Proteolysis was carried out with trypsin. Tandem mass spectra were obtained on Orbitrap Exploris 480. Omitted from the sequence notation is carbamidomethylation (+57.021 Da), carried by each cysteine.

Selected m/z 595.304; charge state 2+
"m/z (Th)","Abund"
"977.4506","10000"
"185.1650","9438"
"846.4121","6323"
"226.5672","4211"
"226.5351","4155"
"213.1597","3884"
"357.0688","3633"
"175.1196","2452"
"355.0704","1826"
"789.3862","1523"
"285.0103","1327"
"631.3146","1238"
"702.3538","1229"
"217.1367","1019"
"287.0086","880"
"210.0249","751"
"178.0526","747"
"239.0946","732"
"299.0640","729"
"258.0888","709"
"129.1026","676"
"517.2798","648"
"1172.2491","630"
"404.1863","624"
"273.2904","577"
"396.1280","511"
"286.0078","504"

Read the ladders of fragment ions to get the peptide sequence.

Precursor m/z 595.304, charge 2+, neutral mass 1188.593 Da.

y ions: C-terminus first, starting mass water plus a proton (19.018):
y1 175.1196: +156.1018 = R
y3 404.1863: +229.0667 = a gap that could be D + N
y4 517.2798: +113.0935 = L/I
y5 631.3146: +114.0348 = N
y6 702.3538: +71.0392 = A
y7 789.3862: +87.0324 = S
y8 846.4121: +57.0259 = G
y9 977.4506: +131.0385 = M
MH+ exceeds the last y ion by 212.15, corresponding to a gap that could be L/I + V

Reading, N- to C-terminus: (212.15 Da)MGSANL(229.0667 Da)R (unresolved stretches are given as masses). L = Leu or Ile.

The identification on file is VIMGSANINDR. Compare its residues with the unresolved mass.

212.15 Da is VI, whose residues add up to 212.152.
229.0667 Da is ND, whose residues add up to 229.070.
Whole peptide: calculated 1188.592 Da, measured 1188.593.

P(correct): 99%
Annotation: y1 175.12 | y3 404.19 | y4 517.28 | y5 631.31 | y6 702.35 | y7 789.39 | y8 846.41 | y9 977.45 | b2 213.16 | a2 185.17